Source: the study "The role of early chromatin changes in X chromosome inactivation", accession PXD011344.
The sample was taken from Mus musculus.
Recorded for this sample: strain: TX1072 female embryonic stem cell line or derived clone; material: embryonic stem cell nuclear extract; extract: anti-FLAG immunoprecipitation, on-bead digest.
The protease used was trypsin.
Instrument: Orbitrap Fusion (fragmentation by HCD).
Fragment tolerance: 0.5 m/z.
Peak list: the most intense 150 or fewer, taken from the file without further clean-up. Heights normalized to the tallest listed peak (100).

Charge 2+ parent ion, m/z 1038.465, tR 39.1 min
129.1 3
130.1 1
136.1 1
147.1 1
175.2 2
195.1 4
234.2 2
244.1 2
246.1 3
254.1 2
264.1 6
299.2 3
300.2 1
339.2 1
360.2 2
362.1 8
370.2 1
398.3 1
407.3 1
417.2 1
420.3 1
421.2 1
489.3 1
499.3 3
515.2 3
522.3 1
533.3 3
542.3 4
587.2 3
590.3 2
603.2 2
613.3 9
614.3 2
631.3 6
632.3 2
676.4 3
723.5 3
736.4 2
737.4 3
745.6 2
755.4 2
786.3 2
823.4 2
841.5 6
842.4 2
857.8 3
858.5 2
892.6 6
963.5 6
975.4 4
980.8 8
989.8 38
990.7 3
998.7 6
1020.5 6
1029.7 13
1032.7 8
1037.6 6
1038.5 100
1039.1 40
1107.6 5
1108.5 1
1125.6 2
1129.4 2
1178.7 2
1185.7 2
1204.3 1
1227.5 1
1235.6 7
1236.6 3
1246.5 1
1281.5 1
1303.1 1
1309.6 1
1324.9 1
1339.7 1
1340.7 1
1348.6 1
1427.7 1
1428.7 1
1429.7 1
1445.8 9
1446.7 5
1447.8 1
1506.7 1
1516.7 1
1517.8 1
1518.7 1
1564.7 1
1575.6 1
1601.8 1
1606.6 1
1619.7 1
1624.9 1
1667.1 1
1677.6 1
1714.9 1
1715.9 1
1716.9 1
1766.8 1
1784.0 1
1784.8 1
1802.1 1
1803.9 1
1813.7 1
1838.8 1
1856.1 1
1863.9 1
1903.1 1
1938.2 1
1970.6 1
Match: HGS(ph)PTAPIGAGSPEFTEQGR
ID confidence: 0.99
Mods: phosphorylation on S3; Formula: C85H131N26O33P; Theoretical neutral mass: 2074.9109 Da; Backbone bonds with an ion: 13 of 19; Source protein: Pleckstrin homology domain-containing family A member 7 (Plekha7, Q3UIL6); Protein positions: 531-550; Protein's organism: Mus musculus; Measured neutral mass: 2074.915 Da; Order not shown by the fragments: H1-G2, P4-T5, P7-I8, G11-S12, P13-E14, Q18-G19
Ions assigned:
precursor-H3PO4++ 989.8
precursor-H2O++ 1029.7
b6-H2O 613.3
y14 1445.8
b3 362.1
y12 1235.6
y8 963.5
b8 841.5
b3-H3PO4 264.1
b6 631.3
y18-H3PO4++ 892.6
y14 M+1 1446.7
y10 1107.6
b2 195.1
b5-H2O 542.3
b6-H3PO4 533.3
y14++ 723.5
y12 M+1 1236.6
y6 737.4
y1 175.2
b6 M+1 632.3
b16-H3PO4++ 745.6
a6 603.2
y11 1178.7
b8-H2O 823.4
y3 360.2
y5 590.3
b6-H2O M+1 614.3
b8 M+1 842.4
y4 489.3
y10 M+1 1108.5
y15 1516.7
y17 1714.9
y17 M+1 1715.9
y14-H2O 1427.7
y18-H3PO4 1784.0
y18-H3PO4 M+1 1784.8
y15 M+1 1517.8
b19-H3PO4 1803.9